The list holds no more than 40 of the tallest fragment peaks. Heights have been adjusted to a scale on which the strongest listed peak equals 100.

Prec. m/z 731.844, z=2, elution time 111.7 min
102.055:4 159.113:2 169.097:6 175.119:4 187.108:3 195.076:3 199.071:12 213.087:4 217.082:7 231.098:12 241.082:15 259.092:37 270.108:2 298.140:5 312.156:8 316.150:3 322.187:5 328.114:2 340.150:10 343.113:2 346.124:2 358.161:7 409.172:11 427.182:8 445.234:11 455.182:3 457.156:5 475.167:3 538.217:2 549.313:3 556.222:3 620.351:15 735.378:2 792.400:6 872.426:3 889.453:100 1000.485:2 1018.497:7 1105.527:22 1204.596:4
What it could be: {"EEVSEPGDANIFR": 0.99}
Modifications: none
Share of listed intensity explained: 88%
Cleavages seen: 10 of 12
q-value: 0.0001
Source protein: Transcriptional regulatory protein ArsR (arsR, O24973)
Protein positions: 123-135
Protein's organism: Helicobacter pylori
Order not shown by the fragments: N10-I11
Fragment matches: y1 at 175.119, y2 at 322.187, y4 at 549.313, y5 at 620.351, y6 at 735.378, y7 at 792.400, y8 at 889.453, y8(2+) at 445.234, y9 at 1018.497, y10 at 1105.527, y11 at 1204.596, b2 at 259.092, b3 at 358.161, y8-NH3 at 872.426, y9-H2O at 1000.485, b2-H2O at 241.082, b3-H2O at 340.150, b4-H2O at 427.182, b5-H2O at 556.222, a1 at 102.055, a2 at 231.098, internal VS-CO at 159.113, internal VS-H2O at 169.097, internal VS at 187.108, internal SE-H2O at 199.071, internal SE at 217.082, internal PGD at 270.108, internal EVS-H2O at 298.140, internal EVS at 316.150

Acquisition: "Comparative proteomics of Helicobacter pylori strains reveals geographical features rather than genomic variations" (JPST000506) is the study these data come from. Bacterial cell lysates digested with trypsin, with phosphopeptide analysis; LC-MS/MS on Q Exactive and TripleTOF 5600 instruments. Experimental condition: organism: Helicobacter pylori. Protease for the digest: trypsin.